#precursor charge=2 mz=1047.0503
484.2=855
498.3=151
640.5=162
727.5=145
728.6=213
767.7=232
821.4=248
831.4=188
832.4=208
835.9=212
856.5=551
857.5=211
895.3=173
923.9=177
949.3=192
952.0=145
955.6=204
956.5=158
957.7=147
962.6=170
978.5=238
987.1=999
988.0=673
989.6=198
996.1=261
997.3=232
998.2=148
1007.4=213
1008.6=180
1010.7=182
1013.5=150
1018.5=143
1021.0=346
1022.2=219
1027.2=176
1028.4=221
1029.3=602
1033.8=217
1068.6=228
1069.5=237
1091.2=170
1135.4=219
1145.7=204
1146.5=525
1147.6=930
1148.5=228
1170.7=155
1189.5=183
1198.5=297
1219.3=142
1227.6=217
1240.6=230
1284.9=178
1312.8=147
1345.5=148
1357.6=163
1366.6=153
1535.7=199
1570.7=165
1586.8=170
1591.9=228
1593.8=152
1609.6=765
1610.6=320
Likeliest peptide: TMAISDYATALVESGVPVIR (confidence 0.90)
Molecular formula: C92H153N23O30S | Explained intensity: 25% | Bonds covered: 7 of 19
Labelled peaks: 484.2: y4, 640.5: y6, 727.5: y7, 856.5: y8, 857.5: y8 iso1, 955.6: y9, 956.5: y9 iso1, 1007.4: b10-18, 1068.6: y10, 1240.6: y12, 1366.6: b13, 1609.6: b16, 1610.6: b16 iso1

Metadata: The sample is from Ceratopteris richardii. Protein digestion was performed with trypsin. The experiment used Orbitrap Fusion as its mass spectrometer. Fragments were measured at unit resolution, so match them within 0.5 m/z.